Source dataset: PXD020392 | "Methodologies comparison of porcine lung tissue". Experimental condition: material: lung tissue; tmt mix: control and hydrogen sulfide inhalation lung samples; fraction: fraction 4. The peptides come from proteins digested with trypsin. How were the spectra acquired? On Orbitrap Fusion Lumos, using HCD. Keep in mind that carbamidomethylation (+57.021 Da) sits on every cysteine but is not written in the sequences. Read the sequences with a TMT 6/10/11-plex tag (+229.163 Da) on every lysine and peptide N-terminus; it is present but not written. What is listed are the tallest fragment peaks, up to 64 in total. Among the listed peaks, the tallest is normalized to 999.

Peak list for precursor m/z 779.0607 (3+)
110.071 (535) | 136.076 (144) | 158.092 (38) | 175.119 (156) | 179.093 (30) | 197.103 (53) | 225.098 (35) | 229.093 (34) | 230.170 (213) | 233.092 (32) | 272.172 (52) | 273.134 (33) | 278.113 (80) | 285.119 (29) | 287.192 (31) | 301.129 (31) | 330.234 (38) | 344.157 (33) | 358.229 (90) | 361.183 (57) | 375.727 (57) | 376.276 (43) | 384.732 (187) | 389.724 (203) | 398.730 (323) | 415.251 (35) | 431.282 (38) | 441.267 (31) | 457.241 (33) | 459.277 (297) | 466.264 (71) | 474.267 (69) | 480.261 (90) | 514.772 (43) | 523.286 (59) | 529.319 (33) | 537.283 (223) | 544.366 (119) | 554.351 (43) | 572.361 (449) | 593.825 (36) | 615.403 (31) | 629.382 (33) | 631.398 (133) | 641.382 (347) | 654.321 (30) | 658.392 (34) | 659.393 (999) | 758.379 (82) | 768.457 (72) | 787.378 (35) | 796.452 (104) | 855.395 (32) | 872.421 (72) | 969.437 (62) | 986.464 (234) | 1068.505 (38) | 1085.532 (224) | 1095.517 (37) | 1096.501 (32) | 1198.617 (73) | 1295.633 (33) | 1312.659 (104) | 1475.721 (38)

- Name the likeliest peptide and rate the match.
  * GATLSHYNIVNNSNM(+15.99)IGER | near certain, 99%

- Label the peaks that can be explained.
  m/z 110.071: imm H
m/z 136.076: imm Y
m/z 158.092: y1-NH3+
m/z 175.119: y1+
m/z 197.103: internal SH-CO
m/z 225.098: internal SH
m/z 229.093: internal NN
m/z 230.170: cleaved tag
m/z 273.134: internal HY-CO
m/z 278.113: internal YN
m/z 287.192: b1+
m/z 301.129: internal HY
m/z 330.234: a2+
m/z 344.157: y3-NH3+
m/z 358.229: b2+
m/z 361.183: y3+
m/z 389.724: b6-H2O++
m/z 398.730: b6++
m/z 431.282: a3+
m/z 441.267: b3-H2O+
m/z 457.241: y4-NH3+
m/z 459.277: b3+
m/z 474.267: y4+
m/z 480.261: b7++
m/z 537.283: b8++
m/z 544.366: a4+
m/z 554.351: b4-H2O+
m/z 572.361: b4+
m/z 593.825: b9++
m/z 631.398: a5+
m/z 641.382: b5-H2O+
m/z 659.393: b5+
m/z 758.379: y7-CH4SO+
m/z 768.457: a6+
m/z 796.452: b6+
m/z 872.421: y8-CH4SO+
m/z 986.464: y9-CH4SO+
m/z 1085.532: y10-CH4SO+
m/z 1198.617: y11-CH4SO+
m/z 1312.659: y12-CH4SO+
m/z 1475.721: y13-CH4SO+

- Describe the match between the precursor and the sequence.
  theoretical_mz=779.0603; error=+0.6 ppm.

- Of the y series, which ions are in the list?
  y1, y3 and y4.

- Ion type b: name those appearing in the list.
  b1, b2, b3, b4, b5, b6, b7, b8 and b9.

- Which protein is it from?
  Medium-chain acyl-CoA ligase ACSF2, mitochondrial (ACSF2, A0A8D1GYE4), residues 398 to 416; number of other genes with the same peptide: 30.